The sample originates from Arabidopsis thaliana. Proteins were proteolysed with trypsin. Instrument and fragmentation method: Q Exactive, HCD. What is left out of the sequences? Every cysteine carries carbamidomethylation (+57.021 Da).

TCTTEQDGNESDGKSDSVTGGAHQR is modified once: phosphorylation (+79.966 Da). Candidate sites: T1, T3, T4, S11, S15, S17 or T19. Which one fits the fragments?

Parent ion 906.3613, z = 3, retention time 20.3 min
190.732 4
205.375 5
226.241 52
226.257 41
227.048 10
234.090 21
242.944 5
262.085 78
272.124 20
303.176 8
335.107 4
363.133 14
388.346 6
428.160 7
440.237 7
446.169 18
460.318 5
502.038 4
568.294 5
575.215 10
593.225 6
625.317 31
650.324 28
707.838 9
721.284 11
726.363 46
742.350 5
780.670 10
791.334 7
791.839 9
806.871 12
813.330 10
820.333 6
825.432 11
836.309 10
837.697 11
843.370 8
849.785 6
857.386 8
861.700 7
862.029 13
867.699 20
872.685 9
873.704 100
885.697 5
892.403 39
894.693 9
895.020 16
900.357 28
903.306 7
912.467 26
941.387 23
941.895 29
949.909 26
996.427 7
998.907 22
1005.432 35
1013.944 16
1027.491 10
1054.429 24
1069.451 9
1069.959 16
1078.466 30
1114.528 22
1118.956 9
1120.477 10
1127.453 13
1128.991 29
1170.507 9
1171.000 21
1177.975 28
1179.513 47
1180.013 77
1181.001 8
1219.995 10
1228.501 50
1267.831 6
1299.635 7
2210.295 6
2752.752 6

For y13++ at 650.324, y14++ at 707.838 and y11 at 1114.528, S11 gives a match and placement on S15 gives none. The site that agrees with y13++ at 650.324, y9 at 912.467 and y11 at 1114.528 is S11 and not S17. What is seen for y18++ at 941.387, y19++ at 998.907 and y21++ at 1127.453 fits S11 and does not fit T4. Answer: S11 (TCTTEQDGNES[Phospho]DGKSDSVTGGAHQR).

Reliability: 99%
Peak labels:
303.18	y2
440.24	y3
568.29	y5
625.32	y6
726.36	y7
825.43	y8
912.47	y9
1027.49	y10
1114.53	y11
1299.64	y13
650.32	y13++
707.84	y14++
791.33	y15++
941.39	y18++
998.91	y19++
1127.45	y21++
1177.98	y22++
1228.50	y23++
872.69	y24+++
262.09	b2
363.13	b3
593.23	b5
721.28	b6
836.31	b7
903.31	b16++
742.35	y15-H3PO4++
806.87	y16-H3PO4++
892.40	y18-H3PO4++
949.91	y19-H3PO4++
1013.94	y20-H3PO4++
1054.43	y20-NH3++
1078.47	y21-H3PO4++
1128.99	y22-H3PO4++
1179.51	y23-H3PO4++
1220.00	y23-NH3++
446.17	b4-H2O
575.22	b5-H2O
234.09	a2
873.70	precursor-H3PO4+++
900.36	precursor-H2O+++
791.84	y15++ isotope
941.90	y18++ isotope
1180.01	y23-H3PO4++ isotope